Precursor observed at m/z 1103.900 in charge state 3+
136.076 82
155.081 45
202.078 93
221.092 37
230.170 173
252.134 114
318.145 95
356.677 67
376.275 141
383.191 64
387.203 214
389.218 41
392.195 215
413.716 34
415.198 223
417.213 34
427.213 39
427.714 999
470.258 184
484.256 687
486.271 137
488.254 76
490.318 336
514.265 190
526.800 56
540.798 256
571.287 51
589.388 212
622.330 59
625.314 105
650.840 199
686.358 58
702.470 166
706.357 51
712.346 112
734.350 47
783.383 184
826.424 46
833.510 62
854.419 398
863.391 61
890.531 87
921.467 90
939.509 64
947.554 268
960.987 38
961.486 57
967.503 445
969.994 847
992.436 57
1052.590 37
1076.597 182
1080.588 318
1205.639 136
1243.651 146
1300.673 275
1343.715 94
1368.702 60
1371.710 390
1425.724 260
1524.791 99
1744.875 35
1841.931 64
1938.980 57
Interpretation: [+229.1629]-EEHSAALLYGAPPGYVGYEEGGMLVNK[+229.1629], 99%
PTMs: a TMT 6/10/11-plex tag on the N-terminus and a TMT 6/10/11-plex tag on K27
Monoisotopic mass: 3308.6793 Da
Share of listed intensity explained: 90%
Bond coverage: 24 of 26
Fragment annotation:
136.076 82 imm Y
155.081 45 internal PG
202.078 93 ?
221.092 37 internal YG
230.170 173 cleaved tag
252.134 114 internal PPG
318.145 95 internal PGY
356.677 67 b4^2
376.275 141 y1
383.191 64 b5-H2O^2
387.203 214 ?
389.218 41 ?
392.195 215 b5^2
413.716 34 ?
415.198 223 internal PPGY
417.213 34 internal PGYV
427.213 39 ?
427.714 999 b6^2
470.258 184 ?
484.256 687 b7^2
486.271 137 ?
488.254 76 b2
490.318 336 y2
514.265 190 internal PPGYV
526.800 56 ?
540.798 256 b8^2
571.287 51 internal PPGYVG
589.388 212 y3
622.330 59 b9^2
625.314 105 b3
650.840 199 b10^2
686.358 58 b11^2
702.470 166 y4
706.357 51 ?
712.346 112 b4
734.350 47 ?
783.383 184 b5
826.424 46 a6
833.510 62 y5
854.419 398 b6
863.391 61 ?
890.531 87 y6
921.467 90 y15^2
939.509 64 a7
947.554 268 y7
960.987 38 y16-H2O^2
961.486 57 y16-NH3^2
967.503 445 b7
969.994 847 y16^2
992.436 57 ?
1052.590 37 a8
1076.597 182 y8
1080.588 318 b8
1205.639 136 y9
1243.651 146 b9
1300.673 275 b10
1343.715 94 a11
1368.702 60 y10
1371.710 390 b11
1425.724 260 y11
1524.791 99 y12
1744.875 35 y14
1841.931 64 y15
1938.980 57 y16

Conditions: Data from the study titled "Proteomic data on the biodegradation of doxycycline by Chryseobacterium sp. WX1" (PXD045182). The sample material stems from Chryseobacterium sp. P567. Protease used: trypsin. Spectra were acquired by HCD fragmentation; the instrument was Orbitrap Exploris 480.